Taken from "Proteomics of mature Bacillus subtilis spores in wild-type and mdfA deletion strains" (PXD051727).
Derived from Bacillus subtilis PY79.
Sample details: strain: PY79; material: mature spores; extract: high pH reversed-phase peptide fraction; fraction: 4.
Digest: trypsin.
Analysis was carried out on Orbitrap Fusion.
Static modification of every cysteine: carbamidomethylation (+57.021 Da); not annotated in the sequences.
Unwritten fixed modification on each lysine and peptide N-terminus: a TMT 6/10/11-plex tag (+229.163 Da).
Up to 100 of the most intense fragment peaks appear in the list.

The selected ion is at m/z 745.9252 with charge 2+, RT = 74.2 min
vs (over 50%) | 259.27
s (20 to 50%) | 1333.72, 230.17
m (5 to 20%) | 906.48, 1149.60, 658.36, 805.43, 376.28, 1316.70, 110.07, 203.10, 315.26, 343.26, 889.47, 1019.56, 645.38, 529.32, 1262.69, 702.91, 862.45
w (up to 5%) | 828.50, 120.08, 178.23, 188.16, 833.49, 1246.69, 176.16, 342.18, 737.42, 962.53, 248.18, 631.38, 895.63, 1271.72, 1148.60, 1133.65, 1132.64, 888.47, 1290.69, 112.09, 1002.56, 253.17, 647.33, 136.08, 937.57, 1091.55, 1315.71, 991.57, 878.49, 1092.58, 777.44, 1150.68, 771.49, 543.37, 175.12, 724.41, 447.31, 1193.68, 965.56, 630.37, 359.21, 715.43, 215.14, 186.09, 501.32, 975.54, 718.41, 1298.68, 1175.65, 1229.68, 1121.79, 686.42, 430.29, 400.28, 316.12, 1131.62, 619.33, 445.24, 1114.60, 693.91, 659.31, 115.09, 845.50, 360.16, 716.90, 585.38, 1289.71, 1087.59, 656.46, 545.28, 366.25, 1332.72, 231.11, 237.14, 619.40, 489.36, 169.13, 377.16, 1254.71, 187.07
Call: LGEEFTLIRPS
Confidence: very high, 99%
Mods: only the fixed ones
Precursor mass error: +1.0 ppm
Share of listed intensity explained: 31%
Protein match: Uncharacterized protein YwrF (ywrF, O05220)
Precursor neutral mass: 1489.836 Da
Identified fragments: 203.10 = y2+ +PS; 359.21 = y3+ +R; 585.38 = y5+ +LI; 686.42 = y6+ +T; 833.49 = y7+ +F; 962.53 = y8+ +E; 1148.60 = y10+ +GE; 343.26 = b1+ +L; 400.28 = b2+ +G; 529.32 = b3+ +E; 658.36 = b4+ +E; 805.43 = b5+ +F; 906.48 = b6+ +T; 1019.56 = b7+ +L; 342.18 = y3-NH3+; 888.47 = b6-H2O+; 1271.72 = b9-NH3+; 315.26 = a1+; 501.32 = a3+; 630.37 = a4+; 777.44 = a5+; 878.49 = a6+; 991.57 = a7+; 316.12 = int(GEE); 112.09 = Imm-R-NH3; 120.08 = Imm-F; 230.17 = intact tag